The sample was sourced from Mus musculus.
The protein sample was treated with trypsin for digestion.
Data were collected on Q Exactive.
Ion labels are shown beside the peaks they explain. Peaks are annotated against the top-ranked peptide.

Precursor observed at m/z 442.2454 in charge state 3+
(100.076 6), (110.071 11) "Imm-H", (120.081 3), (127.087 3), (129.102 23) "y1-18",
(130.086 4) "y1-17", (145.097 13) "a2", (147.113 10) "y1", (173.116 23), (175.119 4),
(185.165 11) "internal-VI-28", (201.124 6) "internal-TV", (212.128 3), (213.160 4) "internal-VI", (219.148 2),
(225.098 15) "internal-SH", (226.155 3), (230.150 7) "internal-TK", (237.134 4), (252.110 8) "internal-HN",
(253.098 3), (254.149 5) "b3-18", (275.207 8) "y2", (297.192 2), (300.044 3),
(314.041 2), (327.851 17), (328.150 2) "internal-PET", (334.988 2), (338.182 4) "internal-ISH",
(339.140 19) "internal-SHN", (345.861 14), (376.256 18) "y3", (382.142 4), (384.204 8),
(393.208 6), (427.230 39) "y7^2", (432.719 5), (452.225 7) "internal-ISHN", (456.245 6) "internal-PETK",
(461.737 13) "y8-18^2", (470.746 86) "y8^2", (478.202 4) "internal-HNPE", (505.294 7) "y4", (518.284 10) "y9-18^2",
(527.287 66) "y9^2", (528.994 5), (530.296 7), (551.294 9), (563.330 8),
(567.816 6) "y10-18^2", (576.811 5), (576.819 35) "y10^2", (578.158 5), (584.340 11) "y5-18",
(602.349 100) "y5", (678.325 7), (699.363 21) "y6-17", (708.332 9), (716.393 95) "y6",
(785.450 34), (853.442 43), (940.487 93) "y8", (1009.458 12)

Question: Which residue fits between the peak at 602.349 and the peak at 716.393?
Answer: Gap of 114.044 observed, consistent with residue mass 114.043 for asparagine (N).

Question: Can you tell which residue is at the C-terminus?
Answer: K = lysine.

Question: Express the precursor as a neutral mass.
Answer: Take the m/z, subtract 1.00728, multiply what remains by 3, and you get 1323.714 Da.

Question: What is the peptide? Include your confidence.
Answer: ATVISHNPETKK
Estimated confidence: high, 99%